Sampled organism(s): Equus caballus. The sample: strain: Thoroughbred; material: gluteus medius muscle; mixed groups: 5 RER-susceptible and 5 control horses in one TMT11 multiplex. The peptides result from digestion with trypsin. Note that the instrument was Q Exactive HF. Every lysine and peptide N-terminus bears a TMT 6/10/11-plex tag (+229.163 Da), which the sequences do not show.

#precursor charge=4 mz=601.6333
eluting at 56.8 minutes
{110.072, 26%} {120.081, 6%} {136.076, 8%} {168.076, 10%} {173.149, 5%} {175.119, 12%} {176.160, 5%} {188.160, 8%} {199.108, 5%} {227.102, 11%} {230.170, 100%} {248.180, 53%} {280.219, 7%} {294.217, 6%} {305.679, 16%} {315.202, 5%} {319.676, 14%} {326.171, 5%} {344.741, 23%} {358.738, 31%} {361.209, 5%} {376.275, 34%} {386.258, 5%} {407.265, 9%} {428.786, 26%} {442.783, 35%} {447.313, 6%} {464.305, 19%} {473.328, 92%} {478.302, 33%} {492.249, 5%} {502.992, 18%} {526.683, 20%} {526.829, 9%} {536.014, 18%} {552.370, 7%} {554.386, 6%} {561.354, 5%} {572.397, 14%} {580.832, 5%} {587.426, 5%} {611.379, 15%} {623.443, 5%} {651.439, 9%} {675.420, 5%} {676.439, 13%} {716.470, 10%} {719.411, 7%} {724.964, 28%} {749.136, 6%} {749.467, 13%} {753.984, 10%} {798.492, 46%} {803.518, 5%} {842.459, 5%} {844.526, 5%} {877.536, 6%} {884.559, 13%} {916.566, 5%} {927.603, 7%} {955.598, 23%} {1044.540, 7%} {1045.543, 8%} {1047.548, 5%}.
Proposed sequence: KEPAAPPKVPEVPK, 99%
Modified residues: only the fixed ones
Formula: C101[13C]16H195N21[15N]4O27
Theoretical neutral mass: 2402.5072 Da
Explained intensity: 64%
Bond coverage: 11 of 13
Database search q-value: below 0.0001
Fragment assignments:
m/z 376.275: y1+
m/z 473.328: y2+
m/z 572.397: y3+
m/z 798.492: y5+
m/z 676.439: y8++
m/z 724.964: y9++
m/z 844.526: y12++
m/z 587.426: b1+
m/z 294.217: b1++
m/z 716.470: b2+
m/z 358.738: b2++
m/z 407.265: b3++
m/z 884.559: b4+
m/z 442.783: b4++
m/z 955.598: b5+
m/z 478.302: b5++
m/z 526.829: b6++
m/z 753.984: b8++
m/z 502.992: b8+++
m/z 803.518: b9++
m/z 536.014: b9+++
m/z 916.566: b11++
m/z 611.379: b11+++
m/z 554.386: y3-H2O+
m/z 927.603: a5+
m/z 199.108: int. EP-CO
m/z 227.102: int. EP
m/z 326.171: int. VPE
m/z 552.370: int. PPK
m/z 651.439: int. PPKV
m/z 877.536: int. PPKVPE
m/z 230.170: whole tag